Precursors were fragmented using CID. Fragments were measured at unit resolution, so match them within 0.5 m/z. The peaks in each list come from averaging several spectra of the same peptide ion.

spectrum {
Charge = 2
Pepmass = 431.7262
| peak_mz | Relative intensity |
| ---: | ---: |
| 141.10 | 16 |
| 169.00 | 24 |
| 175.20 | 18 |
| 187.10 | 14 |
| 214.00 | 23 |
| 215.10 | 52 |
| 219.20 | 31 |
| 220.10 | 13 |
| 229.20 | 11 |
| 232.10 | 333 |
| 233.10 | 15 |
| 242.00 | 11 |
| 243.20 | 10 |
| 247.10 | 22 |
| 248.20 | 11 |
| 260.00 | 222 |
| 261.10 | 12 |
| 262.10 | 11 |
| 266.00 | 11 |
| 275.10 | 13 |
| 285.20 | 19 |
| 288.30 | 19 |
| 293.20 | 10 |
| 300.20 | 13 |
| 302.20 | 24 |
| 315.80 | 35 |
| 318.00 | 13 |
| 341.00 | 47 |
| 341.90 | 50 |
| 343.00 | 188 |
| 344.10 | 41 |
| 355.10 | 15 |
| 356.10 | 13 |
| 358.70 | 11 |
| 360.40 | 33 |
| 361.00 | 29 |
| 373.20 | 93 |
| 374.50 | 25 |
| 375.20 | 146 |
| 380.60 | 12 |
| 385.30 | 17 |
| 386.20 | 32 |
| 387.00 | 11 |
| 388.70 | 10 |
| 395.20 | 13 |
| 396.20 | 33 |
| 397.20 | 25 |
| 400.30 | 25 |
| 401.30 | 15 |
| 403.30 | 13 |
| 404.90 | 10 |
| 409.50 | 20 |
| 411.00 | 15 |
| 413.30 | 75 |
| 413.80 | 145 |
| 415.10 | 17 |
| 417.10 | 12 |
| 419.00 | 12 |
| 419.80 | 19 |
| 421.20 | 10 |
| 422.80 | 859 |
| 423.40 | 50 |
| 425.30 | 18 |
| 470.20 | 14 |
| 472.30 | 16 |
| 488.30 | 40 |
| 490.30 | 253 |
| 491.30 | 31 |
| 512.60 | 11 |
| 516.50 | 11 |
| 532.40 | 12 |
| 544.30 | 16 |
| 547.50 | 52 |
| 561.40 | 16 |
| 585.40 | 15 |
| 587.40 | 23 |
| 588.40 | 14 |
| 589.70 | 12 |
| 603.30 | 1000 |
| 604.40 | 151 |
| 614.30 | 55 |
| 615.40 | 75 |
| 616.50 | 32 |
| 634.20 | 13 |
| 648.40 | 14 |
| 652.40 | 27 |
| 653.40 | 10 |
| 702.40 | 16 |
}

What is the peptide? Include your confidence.
C(+57.02)VLDSLR [0.99]

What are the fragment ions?
* 603.30 = y5+
* 422.80 = precursor-H2O++
* 232.10 = a2+
* 490.30 = y4+
* 260.00 = b2+
* 604.40 = y5+ isotope
* 375.20 = y3+
* 373.20 = b3+
* 488.30 = b4+
* 491.30 = y4+ isotope
* 302.20 = y5++

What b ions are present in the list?
b2, b3 and b4.

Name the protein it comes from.
Probable cysteine desulfurase, mitochondrial (SPBC21D10.11c, O74351), residues 203 to 209.